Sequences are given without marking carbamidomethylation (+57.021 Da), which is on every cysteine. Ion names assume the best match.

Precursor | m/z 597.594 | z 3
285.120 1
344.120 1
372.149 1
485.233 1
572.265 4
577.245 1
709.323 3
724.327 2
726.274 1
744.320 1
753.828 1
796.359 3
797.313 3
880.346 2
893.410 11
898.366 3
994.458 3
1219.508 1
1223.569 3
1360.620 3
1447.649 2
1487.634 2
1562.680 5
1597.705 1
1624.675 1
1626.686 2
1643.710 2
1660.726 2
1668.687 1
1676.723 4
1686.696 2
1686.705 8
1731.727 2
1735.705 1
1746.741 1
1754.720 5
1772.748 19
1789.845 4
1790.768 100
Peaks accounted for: y_2 +HE (285.12), y_3 +S (372.15), y_4 +I (485.23), y_5 +S (572.27), y_6 +H (709.32), y_7 +S (796.36), y_8 +P (893.41), y_9 +T (994.46), y_12 +SAA (1223.57), y_13 +H (1360.62), y_14 +S (1447.65), y_14²⁺ (724.33), y_15 +D (1562.68), y_16 +N (1676.72), b_3 +NND (344.12), b_7 (726.27), b_8 +A (797.31), b_9 +T (898.37), b_12 +PSH (1219.51), b_15²⁺ +SIS (753.83), b_16 +H (1643.71), b_9-H2O (880.35), b_16-NH3 (1626.69), precursor (1790.77)
Putative peptide: NNDSHSAATPSHSISHE, probability 99%
Formula: C71H107N25O30
Monoisotopic mass: 1789.7616 Da
Backbone bonds with an ion: 15 of 16
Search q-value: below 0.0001
Source protein: Amino acid permease-associated region (Amuc_0037, B2UL95)
Taxon: Akkermansia muciniphila
Order not fixed by the main ion series: S6-A7

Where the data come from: Organism of origin: Akkermansia muciniphila ATCC BAA-835. The study asks how glycans shape growth and protein expression of Akkermansia muciniphila, Bifidobacterium breve and Bifidobacterium longum in monoculture and pairwise co-culture. Cultures were grown anaerobically for 24 h in BHI base medium alone or with glucose + N-acetylglucosamine, mucin or arabinoxylan, with three biological replicates each, and analysed by label-free proteomics. Recorded for this sample: strain: ATCC BAA-835; treatment: monoculture; medium: BHI base medium; material: cell pellet; time: 24 h. Peptides were generated by digestion with trypsin. Tandem mass spectra were obtained on timsTOF Pro.